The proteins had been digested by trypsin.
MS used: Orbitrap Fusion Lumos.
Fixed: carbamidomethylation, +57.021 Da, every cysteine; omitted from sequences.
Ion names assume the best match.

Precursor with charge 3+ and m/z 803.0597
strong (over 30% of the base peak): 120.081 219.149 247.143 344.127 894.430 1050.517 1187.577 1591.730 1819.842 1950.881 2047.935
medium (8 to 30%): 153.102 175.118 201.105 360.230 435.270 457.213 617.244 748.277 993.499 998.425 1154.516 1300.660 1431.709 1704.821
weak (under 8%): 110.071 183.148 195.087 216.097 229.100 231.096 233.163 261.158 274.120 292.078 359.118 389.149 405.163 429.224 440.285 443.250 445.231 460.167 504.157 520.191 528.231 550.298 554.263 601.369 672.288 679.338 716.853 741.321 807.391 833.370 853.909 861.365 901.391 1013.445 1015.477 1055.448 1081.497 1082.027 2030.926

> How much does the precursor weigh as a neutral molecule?
2406.157 Da, calculated as (m/z − 1.00728) × 3.

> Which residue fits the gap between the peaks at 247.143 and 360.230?
Taking the difference yields 113.087, in agreement with leucine or isoleucine (L/I), residue mass 113.084.

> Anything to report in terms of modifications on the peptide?
No modifications to list.

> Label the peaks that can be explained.
y1 +R = 175.118, y3 +FL = 435.270, y4 +D = 550.298, y5 +E = 679.338, y6 +Q = 807.391, y7 +S = 894.430, y8 +V = 993.499, y9 +G = 1050.517, y10 +H = 1187.577, y11 +L = 1300.660, y12 +M = 1431.709, y13 +C = 1591.730, y14 +I = 1704.821, y15 +D = 1819.842, y16 +M = 1950.881, y17 +P = 2047.935, b2 +VF = 247.143, b3 +L = 360.230, a2 = 219.149, internal-HG = 195.087, internal-PM-CO = 201.105, internal-SQ = 216.097, internal-PM = 229.100, internal-FL-CO = 233.163, internal-FL = 261.158, internal-IC = 274.120, internal-CM = 292.078, internal-PMD = 344.127, internal-DIC = 389.149, internal-ICM = 405.163, internal-LPMD = 457.213, internal-SQED = 460.167, internal-MDIC = 520.191, internal-PMDIC = 617.244, internal-PMDICM = 748.277, imm H = 110.071, imm F = 120.081

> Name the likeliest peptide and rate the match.
1. VFLPMDICMLHGVSQEDFLR - 99%

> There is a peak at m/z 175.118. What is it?
m/z 175.118: y1, the last residue (R), charge 1+.

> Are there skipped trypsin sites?
Zero missed sites.

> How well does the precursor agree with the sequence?
m/z calculated: 803.0584. Resulting error: +1.6 ppm.

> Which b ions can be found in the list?
b2 and b3.